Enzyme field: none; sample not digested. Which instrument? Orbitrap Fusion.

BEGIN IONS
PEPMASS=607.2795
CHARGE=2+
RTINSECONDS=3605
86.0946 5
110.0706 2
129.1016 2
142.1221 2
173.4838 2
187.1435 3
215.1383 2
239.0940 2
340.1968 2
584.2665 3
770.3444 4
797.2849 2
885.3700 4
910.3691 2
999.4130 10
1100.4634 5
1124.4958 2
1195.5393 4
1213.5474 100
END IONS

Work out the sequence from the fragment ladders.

The precursor ion at m/z 607.2795 carries charge 2+, so its neutral mass is 1212.544 Da.

Starting from water plus a proton (19.018), the y series reads from the C-terminus:
y? 340.1968: +321.1790 = an open gap
y? 584.2665: +244.0697 = perhaps D + E, or M(+15.99) + P (order unknown)
y? 770.3444: +186.0779 = W
y? 885.3700: +115.0256 = D
y? 999.4130: +114.0430 = N
y? 1100.4634: +101.0504 = T
Going from the last y ion to the whole peptide (MH+): 113.09 = L/I

b series, read from the N-terminus, starting from a proton (1.007):
b2 215.1383: +214.1310 = perhaps L/I + T (order unknown)
b? 1124.4958: +909.3575 = an open gap
Spacing between the final b ion and MH+ minus water: 71.05 = A

b 1124.4958 plus y 340.1968 differs from the neutral mass plus two protons by 250.13 = perhaps H + L/I (order unknown)

These steps get as far as LTNDW[244.0697 Da][250.13 Da]A, leaving the gaps open. Read L as L or I.

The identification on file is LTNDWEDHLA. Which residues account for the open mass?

244.0697 Da is ED, whose residues add up to 244.070.
250.13 Da is HL, whose residues add up to 250.143.
The peptide's calculated mass is 1212.541 Da.

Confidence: 99%
Ions assigned: y3+ (340.1968), y5+ (584.2665), y6+ (770.3444), y7+ (885.3700), y8+ (999.4130), y9+ (1100.4634), b2+ (215.1383), b9+ (1124.4958), a2+ (187.1435), precursor+ (1213.5474), L/I immonium (86.0946), H immonium (110.0706)